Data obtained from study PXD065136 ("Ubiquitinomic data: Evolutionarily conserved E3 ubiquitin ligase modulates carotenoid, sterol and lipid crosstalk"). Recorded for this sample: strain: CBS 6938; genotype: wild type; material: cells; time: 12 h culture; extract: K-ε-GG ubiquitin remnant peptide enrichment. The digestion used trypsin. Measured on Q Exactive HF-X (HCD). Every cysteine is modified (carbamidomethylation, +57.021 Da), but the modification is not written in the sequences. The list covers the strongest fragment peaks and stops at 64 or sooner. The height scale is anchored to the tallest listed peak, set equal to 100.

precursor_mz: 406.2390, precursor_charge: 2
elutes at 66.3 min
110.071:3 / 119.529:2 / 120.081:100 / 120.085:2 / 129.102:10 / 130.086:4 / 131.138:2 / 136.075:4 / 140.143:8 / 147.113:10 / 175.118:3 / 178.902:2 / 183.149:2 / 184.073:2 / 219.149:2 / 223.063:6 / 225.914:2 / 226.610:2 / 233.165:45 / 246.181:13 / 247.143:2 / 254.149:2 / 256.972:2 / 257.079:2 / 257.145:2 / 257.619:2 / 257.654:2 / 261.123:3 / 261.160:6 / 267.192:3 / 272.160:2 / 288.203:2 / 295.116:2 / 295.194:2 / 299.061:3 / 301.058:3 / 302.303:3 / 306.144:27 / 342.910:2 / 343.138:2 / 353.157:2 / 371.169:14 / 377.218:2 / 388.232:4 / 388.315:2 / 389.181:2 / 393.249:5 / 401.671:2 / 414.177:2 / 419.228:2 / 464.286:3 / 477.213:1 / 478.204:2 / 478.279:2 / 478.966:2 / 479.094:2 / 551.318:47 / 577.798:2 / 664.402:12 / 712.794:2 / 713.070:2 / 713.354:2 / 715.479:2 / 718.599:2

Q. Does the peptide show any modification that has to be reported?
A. No, nothing to report.

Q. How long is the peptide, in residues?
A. Peptide length = 7 residues.

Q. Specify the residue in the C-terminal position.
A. It is lysine (K).

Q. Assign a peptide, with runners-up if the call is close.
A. {"FLSAFVK": "99%"}

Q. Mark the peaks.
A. y(1) +K = 147.113; y(2) +V = 246.181; y(3) +F = 393.249; y(4) +A = 464.286; y(5) +S = 551.318; y(6) +L = 664.402; b(2) +FL = 261.160; b(4) +SA = 419.228; y(1)-H2O = 129.102; y(1)-NH3 = 130.086; a(2) = 233.165; internal FV-CO = 219.149; internal FV = 247.143; internal LSA-H2O = 254.149; internal LSA = 272.160; internal SAF = 306.144; imm F = 120.081

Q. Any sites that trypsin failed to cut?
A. Zero.

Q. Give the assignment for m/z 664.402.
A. Peak m/z 664.402 -> y(6): the last 6 residues (LSAFVK), charge 1+.